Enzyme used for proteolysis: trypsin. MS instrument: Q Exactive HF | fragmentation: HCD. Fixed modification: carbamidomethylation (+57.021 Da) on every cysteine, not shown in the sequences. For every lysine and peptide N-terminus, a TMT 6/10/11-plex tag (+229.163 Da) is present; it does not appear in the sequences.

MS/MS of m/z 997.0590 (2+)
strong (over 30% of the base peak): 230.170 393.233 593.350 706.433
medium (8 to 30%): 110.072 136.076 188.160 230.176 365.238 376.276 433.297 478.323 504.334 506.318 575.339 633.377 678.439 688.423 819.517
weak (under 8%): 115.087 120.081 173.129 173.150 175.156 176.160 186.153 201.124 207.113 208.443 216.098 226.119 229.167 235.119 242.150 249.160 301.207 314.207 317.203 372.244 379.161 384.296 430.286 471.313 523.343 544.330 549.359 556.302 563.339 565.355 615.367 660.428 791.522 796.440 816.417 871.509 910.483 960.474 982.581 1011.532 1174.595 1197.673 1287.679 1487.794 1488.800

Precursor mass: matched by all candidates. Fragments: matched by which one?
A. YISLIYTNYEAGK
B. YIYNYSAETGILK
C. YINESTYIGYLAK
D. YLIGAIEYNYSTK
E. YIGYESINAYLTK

A, namely YISLIYTNYEAGK. How many b and y ions does each candidate match? 17 for A, 4 for B, 4 for C, 4 for D and 5 for E.

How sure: confident
Fragment annotation: 376.276 y1, 433.297 y2, 504.334 y3, 633.377 y4, 796.440 y5, 910.483 y6, 1011.532 y7, 1174.595 y8, 1287.679 y9, 1487.794 y11, 393.233 b1, 506.318 b2, 593.350 b3, 706.433 b4, 819.517 b5, 982.581 b6, 1197.673 b8, 615.367 y4-18, 575.339 b3-18, 688.423 b4-18, 365.238 a1, 478.323 a2, 565.355 a3, 678.439 a4, 791.522 a5, 173.129 internal IS-28, 201.124 internal IS, 216.098 internal TN, 314.207 internal ISL, 379.161 internal YTN, 136.076 Imm-Y, 230.170 cleaved tag, 1488.800 y11 iso1